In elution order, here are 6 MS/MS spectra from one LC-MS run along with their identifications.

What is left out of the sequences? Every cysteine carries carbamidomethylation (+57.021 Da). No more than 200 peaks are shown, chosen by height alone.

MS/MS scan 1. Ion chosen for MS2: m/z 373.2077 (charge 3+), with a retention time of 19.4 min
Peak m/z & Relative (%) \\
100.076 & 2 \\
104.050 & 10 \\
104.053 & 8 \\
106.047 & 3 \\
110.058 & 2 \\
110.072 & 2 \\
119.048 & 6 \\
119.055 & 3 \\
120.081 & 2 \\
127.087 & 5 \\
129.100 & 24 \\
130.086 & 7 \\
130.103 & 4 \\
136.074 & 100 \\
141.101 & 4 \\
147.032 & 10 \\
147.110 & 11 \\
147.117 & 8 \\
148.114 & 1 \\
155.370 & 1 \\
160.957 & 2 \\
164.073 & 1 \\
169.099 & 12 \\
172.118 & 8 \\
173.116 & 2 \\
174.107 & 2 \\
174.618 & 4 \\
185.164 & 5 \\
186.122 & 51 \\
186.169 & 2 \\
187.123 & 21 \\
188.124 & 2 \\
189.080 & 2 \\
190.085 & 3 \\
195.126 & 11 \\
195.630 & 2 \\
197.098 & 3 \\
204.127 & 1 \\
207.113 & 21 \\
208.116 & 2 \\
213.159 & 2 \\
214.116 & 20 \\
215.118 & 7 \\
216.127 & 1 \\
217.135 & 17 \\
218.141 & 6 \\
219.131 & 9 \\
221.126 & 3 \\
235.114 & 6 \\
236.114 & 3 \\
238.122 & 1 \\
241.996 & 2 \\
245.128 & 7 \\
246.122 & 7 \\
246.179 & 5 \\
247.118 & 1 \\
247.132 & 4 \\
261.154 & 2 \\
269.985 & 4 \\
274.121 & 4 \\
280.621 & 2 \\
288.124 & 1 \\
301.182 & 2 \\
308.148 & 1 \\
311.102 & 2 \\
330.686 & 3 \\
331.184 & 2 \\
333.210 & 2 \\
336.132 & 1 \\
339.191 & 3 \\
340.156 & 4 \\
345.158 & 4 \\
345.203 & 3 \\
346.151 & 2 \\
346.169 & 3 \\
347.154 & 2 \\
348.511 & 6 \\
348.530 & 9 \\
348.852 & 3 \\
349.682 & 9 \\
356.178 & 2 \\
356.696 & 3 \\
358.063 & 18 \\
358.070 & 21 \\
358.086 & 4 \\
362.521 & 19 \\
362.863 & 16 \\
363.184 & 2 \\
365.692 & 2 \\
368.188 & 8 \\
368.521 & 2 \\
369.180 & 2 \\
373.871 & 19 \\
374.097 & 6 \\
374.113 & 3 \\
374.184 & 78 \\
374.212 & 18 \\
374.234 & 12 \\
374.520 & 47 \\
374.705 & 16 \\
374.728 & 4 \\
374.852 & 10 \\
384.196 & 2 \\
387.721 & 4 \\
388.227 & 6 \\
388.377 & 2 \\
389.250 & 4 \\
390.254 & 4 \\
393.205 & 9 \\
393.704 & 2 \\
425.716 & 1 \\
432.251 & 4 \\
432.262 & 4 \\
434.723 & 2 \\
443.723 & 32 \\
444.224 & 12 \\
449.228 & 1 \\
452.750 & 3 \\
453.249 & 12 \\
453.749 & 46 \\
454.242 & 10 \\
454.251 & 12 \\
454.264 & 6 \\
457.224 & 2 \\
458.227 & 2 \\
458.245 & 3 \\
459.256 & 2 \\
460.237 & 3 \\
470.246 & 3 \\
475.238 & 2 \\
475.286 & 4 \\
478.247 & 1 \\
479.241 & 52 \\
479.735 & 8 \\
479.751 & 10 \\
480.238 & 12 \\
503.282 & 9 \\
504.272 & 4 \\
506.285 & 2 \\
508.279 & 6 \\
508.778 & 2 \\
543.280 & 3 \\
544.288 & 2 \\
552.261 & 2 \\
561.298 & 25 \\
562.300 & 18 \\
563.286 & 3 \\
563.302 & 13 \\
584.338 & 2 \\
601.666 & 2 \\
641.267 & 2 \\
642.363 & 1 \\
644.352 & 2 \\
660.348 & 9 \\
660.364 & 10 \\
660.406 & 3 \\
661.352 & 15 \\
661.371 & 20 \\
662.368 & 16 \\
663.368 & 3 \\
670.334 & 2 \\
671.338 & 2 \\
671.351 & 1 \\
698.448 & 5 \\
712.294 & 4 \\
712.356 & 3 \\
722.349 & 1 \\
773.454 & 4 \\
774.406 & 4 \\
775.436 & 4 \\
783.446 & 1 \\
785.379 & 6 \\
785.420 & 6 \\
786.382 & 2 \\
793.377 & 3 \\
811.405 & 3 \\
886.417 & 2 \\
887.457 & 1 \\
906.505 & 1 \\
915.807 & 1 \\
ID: NVMLVGDGKGK
Probability correct: 99%
Could also be: none in contention
Intensity explained: 19%
Order not shown by the fragments: N1-V2, G8-K9
Labelled peaks: 147.110 [y1], 204.127 [y2], 389.250 [y4], 195.126 [y4 2+], 504.272 [y5], 561.298 [y6], 660.364 [y7], 330.686 [y7 2+], 773.454 [y8], 452.750 [y9 2+], 214.116 [b2], 345.158 [b3], 458.245 [b4], 129.100 [y1-H2O], 130.086 [y1-NH3], 543.280 [y6-H2O], 642.363 [y7-H2O], 887.457 [y9-NH3], 197.098 [b2-NH3], 712.356 [b7-NH3], 449.228 [b9-NH3 2+], 186.122 [a2], 104.053 [imm(M)], 130.103 [y1-H2O M+1], 148.114 [y1 M+1], 195.630 [y4 2+ M+1], 215.118 [b2 M+1], 331.184 [y7 2+ M+1], 544.288 [y6-H2O M+1], 562.300 [y6 M+1], 563.302 [y6 M+2]

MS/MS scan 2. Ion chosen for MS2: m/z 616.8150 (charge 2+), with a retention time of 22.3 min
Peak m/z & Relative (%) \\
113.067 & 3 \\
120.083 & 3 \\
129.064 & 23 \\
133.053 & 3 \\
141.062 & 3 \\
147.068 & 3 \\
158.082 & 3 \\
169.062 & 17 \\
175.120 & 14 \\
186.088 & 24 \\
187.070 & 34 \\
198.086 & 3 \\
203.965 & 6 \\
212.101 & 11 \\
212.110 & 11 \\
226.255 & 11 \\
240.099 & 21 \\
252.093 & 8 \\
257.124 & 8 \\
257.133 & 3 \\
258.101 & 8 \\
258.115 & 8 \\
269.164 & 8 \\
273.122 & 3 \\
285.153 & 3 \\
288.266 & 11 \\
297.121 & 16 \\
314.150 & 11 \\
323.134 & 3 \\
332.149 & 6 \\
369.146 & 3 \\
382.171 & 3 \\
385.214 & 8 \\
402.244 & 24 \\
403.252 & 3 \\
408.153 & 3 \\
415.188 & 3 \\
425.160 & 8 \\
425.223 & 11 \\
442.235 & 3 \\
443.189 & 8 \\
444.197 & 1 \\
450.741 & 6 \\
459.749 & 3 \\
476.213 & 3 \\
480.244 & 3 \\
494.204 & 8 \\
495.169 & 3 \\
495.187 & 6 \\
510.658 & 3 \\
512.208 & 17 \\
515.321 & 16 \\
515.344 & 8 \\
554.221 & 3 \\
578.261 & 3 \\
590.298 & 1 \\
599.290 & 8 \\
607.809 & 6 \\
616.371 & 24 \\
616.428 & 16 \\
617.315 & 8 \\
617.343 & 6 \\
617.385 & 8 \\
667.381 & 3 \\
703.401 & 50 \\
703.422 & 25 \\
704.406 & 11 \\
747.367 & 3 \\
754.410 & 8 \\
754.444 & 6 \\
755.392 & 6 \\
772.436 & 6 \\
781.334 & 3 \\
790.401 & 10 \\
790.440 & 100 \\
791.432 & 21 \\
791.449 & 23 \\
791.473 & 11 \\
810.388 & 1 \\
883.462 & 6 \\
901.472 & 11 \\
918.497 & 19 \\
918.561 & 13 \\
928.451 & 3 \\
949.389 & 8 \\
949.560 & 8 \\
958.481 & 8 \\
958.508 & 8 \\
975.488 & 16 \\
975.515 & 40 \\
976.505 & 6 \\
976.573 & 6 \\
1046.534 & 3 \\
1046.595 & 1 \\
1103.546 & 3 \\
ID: EGAGQSSTINLR
Probability correct: 99%
Could also be: none in contention
Intensity explained: 60%
Order not shown by the fragments: S7-T8, N10-L11
Labelled peaks: 175.120 [y1], 402.244 [y3], 515.321 [y4], 703.401 [y6], 790.440 [y7], 918.497 [y8], 459.749 [y8 2+], 975.515 [y9], 1046.534 [y10], 1103.546 [y11], 187.070 [b2], 258.115 [b3], 443.189 [b5], 385.214 [y3-NH3], 772.436 [y7-H2O], 901.472 [y8-NH3], 450.741 [y8-H2O 2+], 958.508 [y9-NH3], 169.062 [b2-H2O], 240.099 [b3-H2O], 297.121 [b4-H2O], 425.160 [b5-H2O], 512.208 [b6-H2O], 415.188 [a5], 607.809 [precursor-H2O 2+], 129.064 [int GA], 186.088 [int GQ], 257.124 [int AGQ], 273.122 [int GQS], 314.150 [int GAGQ], 403.252 [y3 M+1], 444.197 [b5 M+1], 704.406 [y6 M+1], 791.432 [y7 M+1], 791.449 [y7 M+1], 976.505 [y9 M+1]

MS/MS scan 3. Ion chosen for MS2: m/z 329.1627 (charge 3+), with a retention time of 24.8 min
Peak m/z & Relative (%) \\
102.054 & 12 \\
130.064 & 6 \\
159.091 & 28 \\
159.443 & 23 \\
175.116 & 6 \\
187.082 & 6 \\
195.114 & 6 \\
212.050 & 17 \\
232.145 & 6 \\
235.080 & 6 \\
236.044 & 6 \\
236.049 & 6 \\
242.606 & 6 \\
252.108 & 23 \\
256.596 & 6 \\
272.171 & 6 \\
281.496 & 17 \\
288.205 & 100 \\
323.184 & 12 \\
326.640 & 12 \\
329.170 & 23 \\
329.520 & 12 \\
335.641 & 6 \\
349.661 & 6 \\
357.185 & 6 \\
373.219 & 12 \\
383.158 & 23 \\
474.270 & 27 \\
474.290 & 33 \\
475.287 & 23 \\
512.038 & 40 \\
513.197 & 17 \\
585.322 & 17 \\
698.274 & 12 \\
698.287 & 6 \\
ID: NHMEWIR
Probability correct: 98%
Could also be: none in contention
Intensity explained: 46%
Order not shown by the fragments: N1-H2
Labelled peaks: 175.116 [y1], 288.205 [y2], 474.290 [y3], 252.108 [b2], 383.158 [b3], 256.596 [b4 2+], 698.274 [b5], 585.322 [y4-H2O], 235.080 [b2-NH3], 102.054 [imm(E)], 159.091 [imm(W)]

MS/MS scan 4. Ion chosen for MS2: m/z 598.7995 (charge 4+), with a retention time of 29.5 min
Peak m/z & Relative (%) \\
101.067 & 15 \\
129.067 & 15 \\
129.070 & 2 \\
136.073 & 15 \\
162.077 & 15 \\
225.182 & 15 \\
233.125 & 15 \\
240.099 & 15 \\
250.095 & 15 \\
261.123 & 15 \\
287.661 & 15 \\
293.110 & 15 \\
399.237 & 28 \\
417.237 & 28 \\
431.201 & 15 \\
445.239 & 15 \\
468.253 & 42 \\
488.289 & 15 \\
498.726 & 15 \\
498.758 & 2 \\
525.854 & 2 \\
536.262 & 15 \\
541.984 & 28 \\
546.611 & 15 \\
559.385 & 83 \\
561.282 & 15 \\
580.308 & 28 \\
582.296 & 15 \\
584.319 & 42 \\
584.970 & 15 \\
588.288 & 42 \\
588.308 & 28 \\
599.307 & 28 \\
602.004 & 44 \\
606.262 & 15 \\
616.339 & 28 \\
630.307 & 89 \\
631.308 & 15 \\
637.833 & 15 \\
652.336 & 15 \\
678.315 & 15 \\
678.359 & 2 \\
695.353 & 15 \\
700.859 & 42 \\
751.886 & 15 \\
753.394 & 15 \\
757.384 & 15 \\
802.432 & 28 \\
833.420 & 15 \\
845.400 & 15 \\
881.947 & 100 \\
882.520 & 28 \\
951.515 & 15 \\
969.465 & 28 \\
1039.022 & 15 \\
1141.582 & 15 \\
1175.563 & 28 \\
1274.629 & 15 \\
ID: RLECAPYEVVHSQKDYEIR
Probability correct: 99%
Could also be: none in contention
Intensity explained: 37%
Order not shown by the fragments: R1-E3, C4-A5, E8-V9, H11-S12, Q13-K14, E17-R19
Labelled peaks: 417.237 [y3], 580.308 [y4], 695.353 [y5], 951.515 [y7], 1175.563 [y9], 588.288 [y9 2+], 1274.629 [y10], 637.833 [y10 2+], 751.886 [y12 2+], 833.420 [y13 2+], 881.947 [y14 2+], 588.308 [y14 3+], 399.237 [b3], 630.307 [b5], 678.315 [y5-NH3], 678.359 [y11-H2O 2+], 631.308 [b5 M+1]

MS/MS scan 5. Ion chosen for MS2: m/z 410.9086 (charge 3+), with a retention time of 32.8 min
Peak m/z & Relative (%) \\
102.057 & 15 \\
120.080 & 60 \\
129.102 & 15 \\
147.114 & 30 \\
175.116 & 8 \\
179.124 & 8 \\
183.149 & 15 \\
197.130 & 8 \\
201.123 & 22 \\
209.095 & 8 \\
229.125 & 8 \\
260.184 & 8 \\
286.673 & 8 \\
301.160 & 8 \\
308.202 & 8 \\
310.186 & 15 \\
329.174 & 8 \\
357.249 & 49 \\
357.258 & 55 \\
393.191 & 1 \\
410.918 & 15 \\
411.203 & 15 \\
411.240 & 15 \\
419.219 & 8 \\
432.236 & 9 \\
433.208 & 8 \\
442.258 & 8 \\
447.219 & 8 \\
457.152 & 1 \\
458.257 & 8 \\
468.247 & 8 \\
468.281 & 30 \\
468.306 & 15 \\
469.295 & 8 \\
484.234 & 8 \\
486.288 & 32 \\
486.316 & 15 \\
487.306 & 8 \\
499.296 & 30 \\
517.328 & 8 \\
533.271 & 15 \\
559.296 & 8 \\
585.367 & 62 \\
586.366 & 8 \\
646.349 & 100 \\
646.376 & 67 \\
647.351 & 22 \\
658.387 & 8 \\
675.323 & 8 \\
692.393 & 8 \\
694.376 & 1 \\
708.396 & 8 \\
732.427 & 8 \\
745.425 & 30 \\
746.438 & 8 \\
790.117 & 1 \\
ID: AKELGFVEPLK
Probability correct: 99%
Could also be: none in contention
Intensity explained: 55%
Source protein: GDSL esterase/lipase (VitviT2T_000615, A0ABY9BCZ8)
Order not shown by the fragments: A1-E3, P9-L10
Labelled peaks: 147.114 [y1], 357.249 [y3], 179.124 [y3 2+], 486.288 [y4], 585.367 [y5], 732.427 [y6], 329.174 [b3], 442.258 [b4], 499.296 [b5], 646.349 [b6], 745.425 [b7], 129.102 [y1-H2O], 468.281 [y4-H2O], 433.208 [int GFVE], 447.219 [int ELGF], 102.057 [imm(E)], 120.080 [imm(F)], 586.366 [y5 M+1], 647.351 [b6 M+1], 746.438 [b7 M+1]

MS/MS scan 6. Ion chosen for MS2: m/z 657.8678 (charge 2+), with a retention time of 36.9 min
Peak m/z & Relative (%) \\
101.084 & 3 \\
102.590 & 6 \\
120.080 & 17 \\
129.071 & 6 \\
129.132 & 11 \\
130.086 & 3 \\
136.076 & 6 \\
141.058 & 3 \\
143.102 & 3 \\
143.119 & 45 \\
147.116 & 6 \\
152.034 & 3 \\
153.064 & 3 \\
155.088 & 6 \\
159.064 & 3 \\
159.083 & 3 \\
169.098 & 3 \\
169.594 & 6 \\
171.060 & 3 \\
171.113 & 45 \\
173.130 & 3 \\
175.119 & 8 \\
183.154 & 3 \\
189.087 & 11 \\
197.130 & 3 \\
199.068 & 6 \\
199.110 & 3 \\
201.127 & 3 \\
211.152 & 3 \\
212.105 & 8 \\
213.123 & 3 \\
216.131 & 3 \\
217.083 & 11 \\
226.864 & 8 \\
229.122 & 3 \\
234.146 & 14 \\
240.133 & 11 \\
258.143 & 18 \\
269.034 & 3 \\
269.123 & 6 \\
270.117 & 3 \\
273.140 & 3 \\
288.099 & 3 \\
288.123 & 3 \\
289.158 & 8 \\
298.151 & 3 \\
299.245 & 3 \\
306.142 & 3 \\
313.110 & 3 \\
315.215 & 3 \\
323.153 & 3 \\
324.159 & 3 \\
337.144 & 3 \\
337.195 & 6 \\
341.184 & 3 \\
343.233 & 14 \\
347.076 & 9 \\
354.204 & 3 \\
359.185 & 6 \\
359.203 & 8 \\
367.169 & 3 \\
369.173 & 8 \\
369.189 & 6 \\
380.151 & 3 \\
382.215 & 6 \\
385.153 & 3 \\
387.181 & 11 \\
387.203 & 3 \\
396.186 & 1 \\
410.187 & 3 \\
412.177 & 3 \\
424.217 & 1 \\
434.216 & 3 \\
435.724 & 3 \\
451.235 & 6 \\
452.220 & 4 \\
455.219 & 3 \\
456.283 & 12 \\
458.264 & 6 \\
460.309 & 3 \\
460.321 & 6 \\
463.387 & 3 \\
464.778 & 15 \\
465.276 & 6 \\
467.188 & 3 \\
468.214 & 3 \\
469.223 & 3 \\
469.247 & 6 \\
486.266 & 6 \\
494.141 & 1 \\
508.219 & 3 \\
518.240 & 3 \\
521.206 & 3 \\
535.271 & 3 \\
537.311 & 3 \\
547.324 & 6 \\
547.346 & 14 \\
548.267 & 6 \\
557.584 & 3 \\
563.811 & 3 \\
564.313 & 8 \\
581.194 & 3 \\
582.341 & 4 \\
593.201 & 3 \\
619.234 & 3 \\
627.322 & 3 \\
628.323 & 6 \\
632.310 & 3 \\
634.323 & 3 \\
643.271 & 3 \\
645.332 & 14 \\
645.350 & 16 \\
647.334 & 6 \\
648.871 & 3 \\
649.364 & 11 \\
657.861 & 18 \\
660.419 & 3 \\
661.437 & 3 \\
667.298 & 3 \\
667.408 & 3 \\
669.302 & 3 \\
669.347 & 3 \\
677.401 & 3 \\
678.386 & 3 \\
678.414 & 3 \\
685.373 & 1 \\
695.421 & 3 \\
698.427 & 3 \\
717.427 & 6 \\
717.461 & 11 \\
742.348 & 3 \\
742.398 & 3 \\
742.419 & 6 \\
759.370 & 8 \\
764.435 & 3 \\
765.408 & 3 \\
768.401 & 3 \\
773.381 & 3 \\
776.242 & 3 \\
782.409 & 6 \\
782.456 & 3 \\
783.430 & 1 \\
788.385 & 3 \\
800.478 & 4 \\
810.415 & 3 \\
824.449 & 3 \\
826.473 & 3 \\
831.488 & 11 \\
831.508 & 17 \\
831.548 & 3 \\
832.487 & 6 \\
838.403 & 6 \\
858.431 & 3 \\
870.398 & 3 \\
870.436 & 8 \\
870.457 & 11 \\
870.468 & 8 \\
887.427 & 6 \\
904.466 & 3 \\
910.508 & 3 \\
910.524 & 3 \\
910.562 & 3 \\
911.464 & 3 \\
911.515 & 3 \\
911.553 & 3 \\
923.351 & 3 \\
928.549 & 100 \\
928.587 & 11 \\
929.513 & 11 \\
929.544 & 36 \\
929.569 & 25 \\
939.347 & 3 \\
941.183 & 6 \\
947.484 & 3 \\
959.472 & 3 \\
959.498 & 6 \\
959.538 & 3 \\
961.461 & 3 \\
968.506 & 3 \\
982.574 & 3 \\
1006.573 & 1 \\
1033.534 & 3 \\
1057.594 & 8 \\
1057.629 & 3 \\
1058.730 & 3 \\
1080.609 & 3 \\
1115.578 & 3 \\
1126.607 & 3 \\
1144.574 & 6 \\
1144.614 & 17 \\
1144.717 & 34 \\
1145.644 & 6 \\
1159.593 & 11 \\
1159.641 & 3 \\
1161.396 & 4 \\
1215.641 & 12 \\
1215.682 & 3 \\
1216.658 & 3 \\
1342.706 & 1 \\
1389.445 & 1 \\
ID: VASEPNGLSILSK
Probability correct: 85%
Could also be: VASEPNGISILSK [10%]
Intensity explained: 43%
Order not shown by the fragments: none
Labelled peaks under the best match: 147.116 [y1], 234.146 [y2], 460.321 [y4], 547.346 [y5], 660.419 [y6], 717.461 [y7], 831.488 [y8], 928.549 [y9], 464.778 [y9 2+], 1057.594 [y10], 1144.614 [y11], 1215.641 [y12], 171.113 [b2], 258.143 [b3], 387.181 [b4], 768.401 [b8], 968.506 [b10], 130.086 [y1-NH3], 216.131 [y2-H2O], 910.524 [y9-H2O], 911.515 [y9-NH3], 1126.607 [y11-H2O], 563.811 [y11-H2O 2+], 564.313 [y11-NH3 2+], 240.133 [b3-H2O], 369.173 [b4-H2O], 838.403 [b9-NH3], 143.119 [a2], 648.871 [precursor-H2O 2+], 649.364 [precursor-NH3 2+], 657.861 [precursor 2+], 173.130 [int LS-CO], 189.087 [int SE-CO], 199.068 [int SE-H2O], 201.127 [int LS], 212.105 [int PN], 217.083 [int SE], 269.123 [int PNG], 288.123 [int ASE], 382.215 [int PNGL], 469.247 [int PNGLS], 465.276 [y9 2+ M+1], 832.487 [y8 M+1], 929.544 [y9 M+1], 1216.658 [y12 M+1]

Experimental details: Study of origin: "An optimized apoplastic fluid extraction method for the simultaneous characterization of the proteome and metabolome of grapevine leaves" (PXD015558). The sample material stems from Vitis vinifera. The proteins had been digested by trypsin. Recorded on TripleTOF 6600.